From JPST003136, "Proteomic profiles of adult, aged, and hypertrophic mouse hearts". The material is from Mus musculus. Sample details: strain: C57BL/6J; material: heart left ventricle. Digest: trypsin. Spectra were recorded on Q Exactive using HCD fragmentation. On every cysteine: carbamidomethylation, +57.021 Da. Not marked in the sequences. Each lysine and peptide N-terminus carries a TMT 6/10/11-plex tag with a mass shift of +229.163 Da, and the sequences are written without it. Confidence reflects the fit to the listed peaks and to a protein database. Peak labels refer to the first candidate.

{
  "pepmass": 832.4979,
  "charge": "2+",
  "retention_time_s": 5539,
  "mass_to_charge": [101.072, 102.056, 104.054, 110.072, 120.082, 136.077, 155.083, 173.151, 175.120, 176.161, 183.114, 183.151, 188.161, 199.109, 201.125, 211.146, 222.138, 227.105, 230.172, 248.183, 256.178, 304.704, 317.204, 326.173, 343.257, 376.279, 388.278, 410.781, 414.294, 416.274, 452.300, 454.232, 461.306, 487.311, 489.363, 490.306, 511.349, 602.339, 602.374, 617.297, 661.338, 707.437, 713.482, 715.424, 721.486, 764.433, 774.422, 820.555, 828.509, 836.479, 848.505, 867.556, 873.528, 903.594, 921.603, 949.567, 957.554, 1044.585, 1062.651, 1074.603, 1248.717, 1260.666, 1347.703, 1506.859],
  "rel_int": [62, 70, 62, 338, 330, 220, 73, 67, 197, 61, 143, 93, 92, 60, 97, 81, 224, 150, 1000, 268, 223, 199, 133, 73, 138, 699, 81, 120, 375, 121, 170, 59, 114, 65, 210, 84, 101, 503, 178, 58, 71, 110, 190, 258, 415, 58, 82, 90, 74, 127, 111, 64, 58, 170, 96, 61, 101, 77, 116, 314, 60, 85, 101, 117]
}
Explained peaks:
ion	m/z
y1	376.28
y2	489.36
y4	707.44
y5	836.48
y6	949.57
y7	1062.65
y9	1248.72
b1	317.20
b2	416.27
b3	487.31
b4	602.34
b5	715.42
b6	828.51
b7	957.55
b8	1044.59
a2	388.28
E immonium	102.06
M immonium	104.05
tag ion	230.17
Leading candidate: SVADLIESMLK
Assignment confidence: 0.90
Modified residues: only the fixed ones; Error: +10.8 ppm; Intensity explained: 38%; Bonds covered: 10 of 10; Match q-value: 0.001; Peptide ends: one end was not made by the enzyme; Order taken from the database: none